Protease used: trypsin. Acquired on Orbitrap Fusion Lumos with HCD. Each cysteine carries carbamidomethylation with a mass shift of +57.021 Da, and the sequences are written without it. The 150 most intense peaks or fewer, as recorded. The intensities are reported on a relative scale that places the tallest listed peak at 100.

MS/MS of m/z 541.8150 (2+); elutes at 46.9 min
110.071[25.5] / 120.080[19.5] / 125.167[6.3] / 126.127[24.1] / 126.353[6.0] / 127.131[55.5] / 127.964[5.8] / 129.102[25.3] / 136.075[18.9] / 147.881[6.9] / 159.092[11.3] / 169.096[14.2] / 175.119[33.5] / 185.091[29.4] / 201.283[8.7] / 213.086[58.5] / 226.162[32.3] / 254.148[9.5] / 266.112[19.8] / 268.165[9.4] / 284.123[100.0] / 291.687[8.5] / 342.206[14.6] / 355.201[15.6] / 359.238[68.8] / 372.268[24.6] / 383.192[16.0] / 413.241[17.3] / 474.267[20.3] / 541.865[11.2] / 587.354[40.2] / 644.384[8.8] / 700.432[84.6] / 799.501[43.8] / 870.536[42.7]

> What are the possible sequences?
DPAVLLDALR (prob. 0.99)

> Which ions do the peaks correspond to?
284.123  b3
700.432  y6
359.238  y3
213.086  b2
799.501  y7
870.536  y8
587.354  y5
175.119  y1
185.091  a2
474.267  y4
266.112  b3-H2O
413.241  internal-LLDA
383.192  b4
342.206  y6-NH3^2+
169.096  internal-PA
268.165  internal-PAV

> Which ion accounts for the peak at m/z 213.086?
The signal at m/z 213.086 corresponds to b2, namely the first 2 residues (DP), charge 1+.

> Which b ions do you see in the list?
b2, b3 and b4.

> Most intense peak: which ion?
m/z 284.123 is due to b3, that is, the first 3 residues (DPA), charge 1+.